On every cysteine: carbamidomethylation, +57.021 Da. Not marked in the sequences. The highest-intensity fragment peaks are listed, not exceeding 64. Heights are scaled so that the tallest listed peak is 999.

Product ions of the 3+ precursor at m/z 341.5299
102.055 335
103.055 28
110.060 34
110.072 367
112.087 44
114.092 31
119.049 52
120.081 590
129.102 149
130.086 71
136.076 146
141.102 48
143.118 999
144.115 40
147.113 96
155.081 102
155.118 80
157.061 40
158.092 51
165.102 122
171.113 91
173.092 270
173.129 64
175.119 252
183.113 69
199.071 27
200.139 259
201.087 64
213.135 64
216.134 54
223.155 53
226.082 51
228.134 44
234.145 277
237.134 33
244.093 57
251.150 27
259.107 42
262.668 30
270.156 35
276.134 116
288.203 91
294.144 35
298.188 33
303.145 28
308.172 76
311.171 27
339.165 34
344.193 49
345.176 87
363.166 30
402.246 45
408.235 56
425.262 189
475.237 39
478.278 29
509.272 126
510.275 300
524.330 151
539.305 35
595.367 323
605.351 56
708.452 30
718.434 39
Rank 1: AENIAVHIR, confident
Elemental formula: C44H75N15O13 | Monoisotopic mass: 1021.5669 Da | Matched intensity: 33% | Backbone bonds with an ion: 7 of 8 | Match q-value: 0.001 | Protein: 6-carboxy-5,6,7,8-tetrahydropterin synthase (SEF0045, Q8KPQ0) | Precursor neutral mass: 1021.568 Da | Peptide ends: one end was not made by the enzyme | Order not shown by the fragments: A1-E2
Fragment matches: 175.119 is y1 | 288.203 is y2 | 425.262 is y3 | 213.135 is y3++ | 524.330 is y4 | 262.668 is y4++ | 595.367 is y5 | 298.188 is y5++ | 708.452 is y6 | 201.087 is b2 | 158.092 is y1-NH3 | 408.235 is y3-NH3 | 173.092 is a2 | 308.172 is AVH internal | 102.055 is imm(E) | 110.072 is imm(H) | 112.087 is imm(R-NH3)

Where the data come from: The sample material stems from Synechococcus elongatus PCC 7942 = FACHB-805. Sample conditions: strain: PCC 7942; material: isolated thylakoid membranes; genotype: wild type; medium: BG11; treatment: growth light (40 µmol photons m-2 s-1); time: 14 days. Proteins were proteolysed with trypsin. Spectra from Q Exactive.